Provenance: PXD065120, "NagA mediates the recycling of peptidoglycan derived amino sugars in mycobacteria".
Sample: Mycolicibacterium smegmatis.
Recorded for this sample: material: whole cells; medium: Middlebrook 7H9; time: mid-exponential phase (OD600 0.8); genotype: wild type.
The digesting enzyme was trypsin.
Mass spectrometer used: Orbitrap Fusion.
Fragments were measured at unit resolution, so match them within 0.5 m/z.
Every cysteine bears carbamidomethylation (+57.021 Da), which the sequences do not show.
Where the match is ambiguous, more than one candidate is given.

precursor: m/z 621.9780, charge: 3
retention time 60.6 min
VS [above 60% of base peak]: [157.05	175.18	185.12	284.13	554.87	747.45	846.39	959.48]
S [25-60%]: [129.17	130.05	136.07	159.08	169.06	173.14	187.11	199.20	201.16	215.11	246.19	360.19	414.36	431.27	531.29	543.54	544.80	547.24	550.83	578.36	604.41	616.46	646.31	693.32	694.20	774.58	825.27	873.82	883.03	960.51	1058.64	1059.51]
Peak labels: y1 (175.18), y2 (246.19), y4 (360.19), y5 (431.27), y6 (578.36), y7 (693.32), y16^2+ (825.27), y16^3+ (550.83), y17^2+ (883.03), b2 (215.11), b9 (959.48), a2 (187.11), y7 M+1 (694.20), b9 M+1 (960.51)
Peptide call: VDTTVRDGDVLDFAGGAR 0.99
Theoretical neutral mass: 1862.9123 Da
Bond coverage: 9 of 17
Organism: Mycolicibacterium smegmatis
Neutral mass: 1862.912 Da
Residues the ladder does not order: T3-D9, V10-L11